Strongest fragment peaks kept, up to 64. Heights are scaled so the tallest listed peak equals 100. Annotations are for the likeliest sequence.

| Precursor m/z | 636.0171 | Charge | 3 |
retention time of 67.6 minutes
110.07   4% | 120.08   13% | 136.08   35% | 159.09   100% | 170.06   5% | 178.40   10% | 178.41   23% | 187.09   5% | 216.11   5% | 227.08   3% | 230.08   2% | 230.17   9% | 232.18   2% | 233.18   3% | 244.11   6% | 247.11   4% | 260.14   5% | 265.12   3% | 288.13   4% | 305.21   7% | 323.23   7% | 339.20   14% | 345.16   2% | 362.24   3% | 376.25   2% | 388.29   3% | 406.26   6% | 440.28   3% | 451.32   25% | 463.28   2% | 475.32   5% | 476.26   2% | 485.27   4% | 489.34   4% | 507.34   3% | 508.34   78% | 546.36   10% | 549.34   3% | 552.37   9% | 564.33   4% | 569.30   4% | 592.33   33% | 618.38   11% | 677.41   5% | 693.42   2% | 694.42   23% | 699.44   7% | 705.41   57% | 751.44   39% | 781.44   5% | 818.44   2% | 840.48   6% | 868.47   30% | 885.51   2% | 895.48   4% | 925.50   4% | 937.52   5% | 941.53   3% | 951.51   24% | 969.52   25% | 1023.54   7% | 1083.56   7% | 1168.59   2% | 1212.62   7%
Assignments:
159.09	imm. W
508.34	y2
705.41	b4
751.44	y4
136.08	imm. Y
592.33	b3
868.47	b5
451.32	y1
969.52	b6
951.51	b6-H2O
694.42	y3
339.20	y3-NH3^2
305.21	cleaved tag
1212.62	b8
840.48	a5
244.11	internal-WG
406.26	b1
260.14	internal-TW-CO
937.52	y5
677.41	a4
216.11	internal-WG-CO
564.33	a3
288.13	internal-TW
247.11	internal-YT-H2O
941.53	a6
265.12	internal-YT
345.16	internal-TWG
463.28	b2
Top hit: [TMTpro]-TGELYTWGWGK[TMTpro]
Confidence: 0.99
Mods: a TMTpro tag on the N-terminus and a TMTpro tag on K11 | Chemical formula: C78[13C]14H134N16[15N]4O23 | Precursor mass error: +0.7 ppm | Explained intensity: 74% | Cleavages seen: 10 of 10 | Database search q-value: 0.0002 | Species: Homo sapiens | Precursor neutral mass: 1905.029 Da

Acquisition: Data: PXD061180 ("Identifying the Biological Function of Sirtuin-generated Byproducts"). In terms of species, the sample is from Homo sapiens. Sample details: strain: HCT116; material: cell lysate; extract: soluble fraction after 48-58 °C heat gradient; multiplexed treatments: water control, O-acetyl-ADP-ribose, ADP-ribose, nicotinamide, NAD, AMP (1 mM each). Protein cleavage by trypsin. Spectra were acquired by HCD fragmentation; the instrument was Orbitrap Fusion Lumos.